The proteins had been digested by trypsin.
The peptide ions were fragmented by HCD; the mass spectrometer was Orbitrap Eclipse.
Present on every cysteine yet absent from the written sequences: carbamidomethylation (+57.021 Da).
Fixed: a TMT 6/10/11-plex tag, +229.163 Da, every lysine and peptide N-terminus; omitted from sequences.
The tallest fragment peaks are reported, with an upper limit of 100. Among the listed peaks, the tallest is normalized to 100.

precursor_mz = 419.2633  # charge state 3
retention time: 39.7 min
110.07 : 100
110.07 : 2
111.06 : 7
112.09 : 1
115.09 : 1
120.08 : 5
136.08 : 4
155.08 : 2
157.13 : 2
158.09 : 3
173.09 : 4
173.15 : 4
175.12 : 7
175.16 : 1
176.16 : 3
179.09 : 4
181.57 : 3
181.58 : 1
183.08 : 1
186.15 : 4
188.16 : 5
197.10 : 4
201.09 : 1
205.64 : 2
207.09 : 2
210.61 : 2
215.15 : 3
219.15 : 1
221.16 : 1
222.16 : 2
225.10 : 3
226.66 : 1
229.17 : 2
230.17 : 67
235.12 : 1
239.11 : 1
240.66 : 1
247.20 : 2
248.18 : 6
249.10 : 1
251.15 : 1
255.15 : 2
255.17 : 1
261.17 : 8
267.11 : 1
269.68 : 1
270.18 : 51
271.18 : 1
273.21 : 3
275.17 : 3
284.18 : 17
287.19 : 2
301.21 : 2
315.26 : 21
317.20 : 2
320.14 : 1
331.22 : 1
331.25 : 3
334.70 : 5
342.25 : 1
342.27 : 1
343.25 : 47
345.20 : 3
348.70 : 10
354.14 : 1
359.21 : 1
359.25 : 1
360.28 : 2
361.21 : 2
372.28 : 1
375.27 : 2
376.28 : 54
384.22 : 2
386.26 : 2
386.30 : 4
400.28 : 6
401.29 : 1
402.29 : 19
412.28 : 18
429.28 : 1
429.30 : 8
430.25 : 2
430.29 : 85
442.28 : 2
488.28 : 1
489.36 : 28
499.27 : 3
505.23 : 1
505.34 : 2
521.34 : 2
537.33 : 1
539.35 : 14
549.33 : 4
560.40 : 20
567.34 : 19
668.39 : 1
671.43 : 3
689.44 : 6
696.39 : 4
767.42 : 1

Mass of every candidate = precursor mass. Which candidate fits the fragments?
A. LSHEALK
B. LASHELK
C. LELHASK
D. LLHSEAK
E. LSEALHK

A, peptide LSHEALK. Compare the matched b and y ions: 12 for A, 5 for B, 2 for C, 2 for D and 3 for E.

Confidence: confident
Fragment annotation:
110.07 immonium H
173.09 internal-EA-CO
183.08 internal-EA-H2O
197.10 internal-SH-CO
201.09 internal-EA
207.09 internal-SH-H2O
225.10 internal-SH
230.17 intact tag
239.11 internal-HE-CO
249.10 internal-HE-H2O
267.11 internal-HE
275.17 b3-H2O 2+
284.18 b3 2+
315.26 a1
343.25 b1
348.70 b4 2+
354.14 internal-SHE
359.25 y1-NH3
376.28 y1
384.22 b5 2+
402.29 a2
412.28 b2-H2O
430.29 b2
489.36 y2
539.35 a3
549.33 b3-H2O
560.40 y3
567.34 b3
668.39 a4
671.43 y4-H2O
689.44 y4
696.39 b4
767.42 b5